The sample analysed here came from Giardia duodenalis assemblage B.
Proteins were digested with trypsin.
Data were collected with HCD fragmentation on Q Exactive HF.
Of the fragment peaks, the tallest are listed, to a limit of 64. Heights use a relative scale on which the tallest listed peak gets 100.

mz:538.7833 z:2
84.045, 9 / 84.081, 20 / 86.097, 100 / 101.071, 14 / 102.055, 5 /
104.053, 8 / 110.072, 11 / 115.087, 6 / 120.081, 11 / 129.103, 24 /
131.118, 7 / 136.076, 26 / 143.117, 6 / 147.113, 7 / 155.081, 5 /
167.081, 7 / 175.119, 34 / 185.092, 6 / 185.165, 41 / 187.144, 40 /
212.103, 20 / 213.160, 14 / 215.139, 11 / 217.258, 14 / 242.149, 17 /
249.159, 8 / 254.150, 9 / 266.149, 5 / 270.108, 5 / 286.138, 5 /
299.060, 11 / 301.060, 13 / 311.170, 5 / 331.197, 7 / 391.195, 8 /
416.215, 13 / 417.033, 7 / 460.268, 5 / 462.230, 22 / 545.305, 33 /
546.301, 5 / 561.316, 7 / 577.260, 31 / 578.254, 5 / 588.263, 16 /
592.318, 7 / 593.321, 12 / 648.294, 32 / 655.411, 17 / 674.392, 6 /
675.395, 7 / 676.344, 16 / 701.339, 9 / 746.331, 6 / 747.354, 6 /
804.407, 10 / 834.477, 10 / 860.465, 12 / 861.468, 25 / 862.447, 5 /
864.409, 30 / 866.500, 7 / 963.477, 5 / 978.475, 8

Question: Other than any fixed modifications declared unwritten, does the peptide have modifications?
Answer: No, nothing to report.

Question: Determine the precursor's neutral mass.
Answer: Neutral mass = 2 × (m/z − 1.00728) = 1075.552 Da.

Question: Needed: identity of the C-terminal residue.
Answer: Lysine (K)

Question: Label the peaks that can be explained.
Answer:
* 84.081 = K-NH3 immonium
* 86.097 = L/I immonium
* 129.103 = y1-H2O
* 136.076 = Y immonium
* 147.113 = y1
* 185.165 = a2
* 213.160 = b2
* 270.108 = int DGP
* 286.138 = int LGD
* 416.215 = y4
* 588.263 = y6
* 701.339 = y7
* 864.409 = y8
* 963.477 = y9

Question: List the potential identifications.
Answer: LVYLGDGPDK
Assignment confidence: secure, 99%

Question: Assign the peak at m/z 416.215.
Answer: m/z 416.215 corresponds to y4, i.e. the last 4 residues (GPDK), charge 1+.